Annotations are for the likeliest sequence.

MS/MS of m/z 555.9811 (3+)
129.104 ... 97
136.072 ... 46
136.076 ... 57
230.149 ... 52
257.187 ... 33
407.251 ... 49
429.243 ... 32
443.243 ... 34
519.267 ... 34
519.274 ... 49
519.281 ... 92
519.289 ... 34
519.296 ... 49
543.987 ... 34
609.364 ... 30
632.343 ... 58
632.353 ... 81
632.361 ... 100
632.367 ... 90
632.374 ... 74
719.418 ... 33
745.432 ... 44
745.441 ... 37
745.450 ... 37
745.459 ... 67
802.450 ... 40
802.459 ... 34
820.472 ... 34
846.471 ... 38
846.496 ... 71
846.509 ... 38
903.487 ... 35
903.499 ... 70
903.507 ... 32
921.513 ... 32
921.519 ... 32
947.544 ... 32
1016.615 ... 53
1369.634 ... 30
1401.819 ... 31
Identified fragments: immonium Y (136.076), y5 (519.274), y6 (632.361), b6 (719.418), y7 (745.441), b7-H2O (802.450), b7 (820.472), y8 (846.496), b8-H2O (903.499), b8 (921.513), y9 (947.544), b9-H2O (1016.615)
Peptide call: NKLTVYTTLIDVTKG (very likely)
PTMs: none
Monoisotopic mass: 1664.9349 Da
Bonds covered: 5 of 14
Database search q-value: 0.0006
Protein match: Acid ceramidase (ASAH1, Q13510)
Location: 365-379
Neutral mass: 1664.921 Da
Residues the ladder does not order: N1-Y6, D11-G15

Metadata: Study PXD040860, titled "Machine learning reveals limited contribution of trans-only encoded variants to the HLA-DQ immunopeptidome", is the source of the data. The sample was sourced from Homo sapiens. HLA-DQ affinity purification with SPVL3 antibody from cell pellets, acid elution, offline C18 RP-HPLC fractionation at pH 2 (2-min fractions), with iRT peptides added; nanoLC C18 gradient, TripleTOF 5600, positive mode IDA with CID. Recorded for this sample: run type: fraction series; strain: IHW09060; material: HLA-homozygous B lymphoblastoid cells; medium: RPMI with 15% fetal bovine serum and sodium pyruvate; extract: HLA-DQ-bound peptides (SPVL3 antibody affinity eluate); fraction: RP-HPLC fraction 24. Keep in mind that nobody digested this sample with a protease before measuring it. The data come from TripleTOF 5600.